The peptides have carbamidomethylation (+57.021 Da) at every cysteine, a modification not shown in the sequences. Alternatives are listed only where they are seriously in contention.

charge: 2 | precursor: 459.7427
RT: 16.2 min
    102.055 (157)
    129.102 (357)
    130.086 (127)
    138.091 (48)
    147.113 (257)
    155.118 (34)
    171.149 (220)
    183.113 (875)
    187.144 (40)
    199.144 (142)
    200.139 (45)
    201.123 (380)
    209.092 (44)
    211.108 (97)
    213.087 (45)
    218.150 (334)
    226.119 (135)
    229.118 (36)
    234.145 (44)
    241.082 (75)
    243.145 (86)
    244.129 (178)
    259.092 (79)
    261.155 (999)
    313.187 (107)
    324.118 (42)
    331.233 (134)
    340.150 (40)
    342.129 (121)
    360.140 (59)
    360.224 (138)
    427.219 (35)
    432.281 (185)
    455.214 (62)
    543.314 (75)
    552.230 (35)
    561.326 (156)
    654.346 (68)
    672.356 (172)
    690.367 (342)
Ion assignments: 147.113 is y1 | 218.150 is y2 | 331.233 is y3 | 432.281 is y4 | 561.326 is y5 | 690.367 is y6 | 229.118 is b2 | 129.102 is y1-H2O | 130.086 is y1-NH3 | 200.139 is y2-H2O | 543.314 is y5-H2O | 672.356 is y6-H2O | 211.108 is b2-H2O | 340.150 is b3-H2O | 102.055 is a1 | 201.123 is a2 | 342.129 is internal-EET-H2O | 360.140 is internal-EET
Best candidate: EVEETLAK
Confidence: almost certain
Mods: none
Elemental formula: C39H67N9O16
Bonds covered: 6 of 7
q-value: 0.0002
Observed mass: 917.471 Da
Order not fixed by the main ion series: E1-V2

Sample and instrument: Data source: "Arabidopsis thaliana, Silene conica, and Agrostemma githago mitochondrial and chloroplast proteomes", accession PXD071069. Conditions of this sample: organism: Arabidopsis thaliana; strain: Col-0; material: purified chloroplasts from rosette leaves; time: about 9 weeks after sowing; medium: potting mix, short day (10 h light); extract: PreOmics iST lysis, S-trap tryptic digest. Protease: trypsin. The instrument was Q Exactive HF, and the fragmentation method was HCD.